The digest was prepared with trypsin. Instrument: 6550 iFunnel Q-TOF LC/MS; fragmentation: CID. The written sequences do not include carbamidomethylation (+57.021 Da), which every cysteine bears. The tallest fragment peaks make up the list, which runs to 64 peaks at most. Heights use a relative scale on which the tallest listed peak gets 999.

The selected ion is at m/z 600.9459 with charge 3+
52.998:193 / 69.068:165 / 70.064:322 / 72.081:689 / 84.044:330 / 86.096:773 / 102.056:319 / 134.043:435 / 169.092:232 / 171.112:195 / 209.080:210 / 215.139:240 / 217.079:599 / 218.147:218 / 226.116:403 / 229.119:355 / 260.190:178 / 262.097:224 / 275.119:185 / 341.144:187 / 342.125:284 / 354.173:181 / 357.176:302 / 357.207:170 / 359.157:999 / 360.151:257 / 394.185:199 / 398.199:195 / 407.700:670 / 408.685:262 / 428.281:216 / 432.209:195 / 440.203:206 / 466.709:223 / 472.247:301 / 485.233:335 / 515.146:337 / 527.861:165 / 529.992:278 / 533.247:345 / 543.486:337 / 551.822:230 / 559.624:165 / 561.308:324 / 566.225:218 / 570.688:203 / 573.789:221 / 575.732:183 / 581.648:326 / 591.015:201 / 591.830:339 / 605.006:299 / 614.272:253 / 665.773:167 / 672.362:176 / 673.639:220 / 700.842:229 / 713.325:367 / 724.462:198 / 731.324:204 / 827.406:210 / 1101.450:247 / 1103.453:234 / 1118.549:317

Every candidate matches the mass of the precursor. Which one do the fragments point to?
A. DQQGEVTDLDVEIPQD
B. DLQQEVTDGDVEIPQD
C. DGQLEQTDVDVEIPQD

B: DLQQEVTDGDVEIPQD. Matched b and y ions stand at 4 for A, 8 for B and 4 for C.

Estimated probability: 99%
Ions assigned:
y3: 359.157
imm(L/I): 86.096
imm(V): 72.081
y1: 134.043
b2: 229.119
b4: 485.233
imm(E-H2O): 84.044
imm(P): 70.064
imm(E): 102.056
b3: 357.176
y4: 472.247
y3-NH3: 342.125
b5: 614.272
b10: 1101.450
y3-H2O: 341.144